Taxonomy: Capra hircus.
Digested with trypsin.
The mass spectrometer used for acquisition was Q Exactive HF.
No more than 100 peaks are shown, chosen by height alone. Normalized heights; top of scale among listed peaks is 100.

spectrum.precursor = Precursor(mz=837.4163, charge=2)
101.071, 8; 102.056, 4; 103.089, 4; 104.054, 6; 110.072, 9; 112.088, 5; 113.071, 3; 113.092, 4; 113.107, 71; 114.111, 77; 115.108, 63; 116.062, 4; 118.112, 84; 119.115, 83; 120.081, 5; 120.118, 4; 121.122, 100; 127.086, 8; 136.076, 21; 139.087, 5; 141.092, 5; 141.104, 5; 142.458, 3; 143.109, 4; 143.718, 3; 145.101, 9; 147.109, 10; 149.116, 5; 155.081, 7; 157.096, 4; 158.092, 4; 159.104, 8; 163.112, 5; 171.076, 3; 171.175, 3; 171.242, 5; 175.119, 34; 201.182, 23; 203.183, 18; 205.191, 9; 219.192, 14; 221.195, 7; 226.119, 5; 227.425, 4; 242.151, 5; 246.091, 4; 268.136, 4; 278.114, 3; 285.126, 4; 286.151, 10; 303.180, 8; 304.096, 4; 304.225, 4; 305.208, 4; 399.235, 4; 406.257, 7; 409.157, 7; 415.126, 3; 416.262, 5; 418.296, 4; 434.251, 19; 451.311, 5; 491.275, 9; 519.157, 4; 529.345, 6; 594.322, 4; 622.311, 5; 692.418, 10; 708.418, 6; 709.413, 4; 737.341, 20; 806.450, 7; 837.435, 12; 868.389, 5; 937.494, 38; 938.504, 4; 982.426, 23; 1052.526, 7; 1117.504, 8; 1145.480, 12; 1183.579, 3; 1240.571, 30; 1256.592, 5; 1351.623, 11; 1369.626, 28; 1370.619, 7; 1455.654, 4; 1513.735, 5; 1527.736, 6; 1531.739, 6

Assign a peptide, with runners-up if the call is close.
- [iTRAQ8plex]-EGMDMNYIIQR	99%

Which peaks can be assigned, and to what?
101.071 -> imm(Q); 102.056 -> imm(E); 104.054 -> imm(M); 112.088 -> imm(R-NH3); 113.107 -> tag reporter; 114.111 -> tag reporter; 115.108 -> tag reporter; 118.112 -> tag reporter; 119.115 -> tag reporter; 120.118 -> tag reporter; 121.122 -> tag reporter; 136.076 -> imm(Y); 158.092 -> y1-NH3; 175.119 -> y1; 242.151 -> IQ internal; 246.091 -> MN internal; 278.114 -> NY internal; 286.151 -> y2-NH3; 303.180 -> y2; 304.096 -> GMD internal; 399.235 -> y3-NH3; 406.257 -> a1; 416.262 -> y3; 434.251 -> b1; 491.275 -> b2; 529.345 -> y4; 594.322 -> a3; 622.311 -> b3; 692.418 -> y5; 737.341 -> b4; 806.450 -> y6; 868.389 -> b5; 937.494 -> y7; 938.504 -> y7 M+1; 982.426 -> b6; 1052.526 -> y8; 1145.480 -> b7; 1183.579 -> y9; 1240.571 -> y10

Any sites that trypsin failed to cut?
None.

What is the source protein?
SAP30-binding protein (A0A8C2RCW6), residues 145 to 155; number of other genes with the same peptide: 3.

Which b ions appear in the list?
b1, b2, b3, b4, b5, b6 and b7.

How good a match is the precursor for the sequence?
The calculated value is m/z 837.4183, and the resulting error is -2.3 ppm.